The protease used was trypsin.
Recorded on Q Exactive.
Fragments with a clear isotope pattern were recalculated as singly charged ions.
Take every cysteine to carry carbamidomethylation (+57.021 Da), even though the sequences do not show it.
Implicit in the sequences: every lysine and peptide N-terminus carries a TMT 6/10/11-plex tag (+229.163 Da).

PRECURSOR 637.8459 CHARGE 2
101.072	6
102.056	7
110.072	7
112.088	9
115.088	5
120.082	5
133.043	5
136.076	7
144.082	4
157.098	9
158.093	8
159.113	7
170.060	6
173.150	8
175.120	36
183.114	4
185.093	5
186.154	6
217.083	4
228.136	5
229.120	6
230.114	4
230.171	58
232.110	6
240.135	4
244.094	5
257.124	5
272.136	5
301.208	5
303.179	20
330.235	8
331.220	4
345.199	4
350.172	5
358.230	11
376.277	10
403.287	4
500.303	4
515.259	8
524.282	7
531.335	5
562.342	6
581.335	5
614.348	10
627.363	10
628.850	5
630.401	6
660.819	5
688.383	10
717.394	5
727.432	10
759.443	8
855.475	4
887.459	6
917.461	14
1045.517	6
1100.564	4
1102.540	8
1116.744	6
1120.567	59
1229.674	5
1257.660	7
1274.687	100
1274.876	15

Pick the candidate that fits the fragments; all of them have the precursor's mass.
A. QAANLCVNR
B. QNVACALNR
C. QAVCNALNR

A. Matched b and y ions: 8 for A, 4 for B and 4 for C.

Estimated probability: 0.99
Fragment ions: 101.072 = imm Q, 112.088 = imm R-NH3, 133.043 = imm C(cam), 158.093 = y1-NH3, 175.120 = y1, 230.171 = whole tag, 272.136 = y2-NH3, 330.235 = a1, 358.230 = b1, 500.303 = b3, 614.348 = b4, 628.850 = precursor-H2O++, 727.432 = b5, 887.459 = b6, 917.461 = y8, 1100.564 = b8, 1274.687 = precursor